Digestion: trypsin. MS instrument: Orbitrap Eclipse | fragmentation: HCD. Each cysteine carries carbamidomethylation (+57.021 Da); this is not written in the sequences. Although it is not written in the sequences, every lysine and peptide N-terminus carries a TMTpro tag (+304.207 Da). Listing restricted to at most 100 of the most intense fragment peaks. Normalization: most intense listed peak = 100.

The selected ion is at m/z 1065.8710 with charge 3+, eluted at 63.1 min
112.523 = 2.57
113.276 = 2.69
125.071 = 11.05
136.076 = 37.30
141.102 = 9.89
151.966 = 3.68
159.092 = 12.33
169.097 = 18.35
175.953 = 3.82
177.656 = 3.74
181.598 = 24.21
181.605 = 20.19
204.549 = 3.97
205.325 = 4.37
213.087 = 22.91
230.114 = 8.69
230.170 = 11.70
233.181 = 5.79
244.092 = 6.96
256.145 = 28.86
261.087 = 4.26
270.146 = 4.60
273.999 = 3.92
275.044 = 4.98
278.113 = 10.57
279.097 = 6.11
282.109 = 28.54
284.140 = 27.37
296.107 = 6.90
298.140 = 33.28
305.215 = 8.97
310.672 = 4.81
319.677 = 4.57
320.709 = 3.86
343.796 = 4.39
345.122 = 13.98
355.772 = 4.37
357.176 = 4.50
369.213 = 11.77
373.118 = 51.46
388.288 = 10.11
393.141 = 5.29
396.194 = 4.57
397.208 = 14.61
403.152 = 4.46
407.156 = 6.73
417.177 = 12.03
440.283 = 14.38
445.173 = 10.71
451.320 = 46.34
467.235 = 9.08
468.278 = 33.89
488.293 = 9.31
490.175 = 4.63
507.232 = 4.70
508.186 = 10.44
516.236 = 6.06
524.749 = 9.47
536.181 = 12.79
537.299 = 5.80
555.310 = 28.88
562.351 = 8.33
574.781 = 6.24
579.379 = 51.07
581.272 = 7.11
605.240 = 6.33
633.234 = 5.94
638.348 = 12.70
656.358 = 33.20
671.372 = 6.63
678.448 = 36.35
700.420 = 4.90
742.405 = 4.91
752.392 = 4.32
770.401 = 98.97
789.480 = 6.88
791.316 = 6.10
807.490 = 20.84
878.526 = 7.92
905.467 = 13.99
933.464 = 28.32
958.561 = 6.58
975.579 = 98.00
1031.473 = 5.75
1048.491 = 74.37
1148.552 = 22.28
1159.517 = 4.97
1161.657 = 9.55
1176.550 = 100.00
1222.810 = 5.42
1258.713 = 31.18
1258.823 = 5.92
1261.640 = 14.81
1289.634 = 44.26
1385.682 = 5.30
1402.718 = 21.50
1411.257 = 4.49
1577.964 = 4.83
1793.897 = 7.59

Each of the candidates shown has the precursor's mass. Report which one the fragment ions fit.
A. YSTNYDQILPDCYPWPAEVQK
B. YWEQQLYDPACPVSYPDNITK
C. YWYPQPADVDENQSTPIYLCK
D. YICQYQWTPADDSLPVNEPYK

A
Matched ions (b and y): 19 for A, 2 for B, 2 for C and 2 for D.

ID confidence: almost certain, 99%
Assigned peaks: 136.08 immonium Y | 141.10 internal PA-28 | 159.09 immonium W | 169.10 internal PA | 213.09 internal PD | 244.09 internal DQ | 256.15 internal PW-28 | 278.11 internal NY | 279.10 internal YD | 284.14 internal PW | 298.14 internal PAE | 305.22 cleaved tag | 357.18 internal DQI | 373.12 internal PDC | 393.14 internal NYD | 397.21 internal PAEV | 407.16 internal YDQ | 440.28 a1 | 451.32 y1 | 468.28 b1 | 488.29 y6(2+) | 536.18 internal PDCY | 537.30 b2-18 | 555.31 b2 | 562.35 y2-17 | 579.38 y2 | 581.27 internal PWPAE | 633.23 internal PDCYP | 638.35 b3-18 | 656.36 b3 | 678.45 y3 | 742.41 a4 | 752.39 b4-18 | 770.40 b4 | 789.48 y4-18 | 807.49 y4 | 878.53 y5 | 905.47 a5 | 933.46 b5 | 958.56 y6-17 | 975.58 y6 | 1031.47 b6-17 | 1048.49 b6 | 1148.55 a7 | 1159.52 b7-17 | 1161.66 y7 | 1176.55 b7 | 1258.71 y8 | 1261.64 a8 | 1289.63 b8 | 1385.68 b9-17 | 1402.72 b9 | 1793.90 y12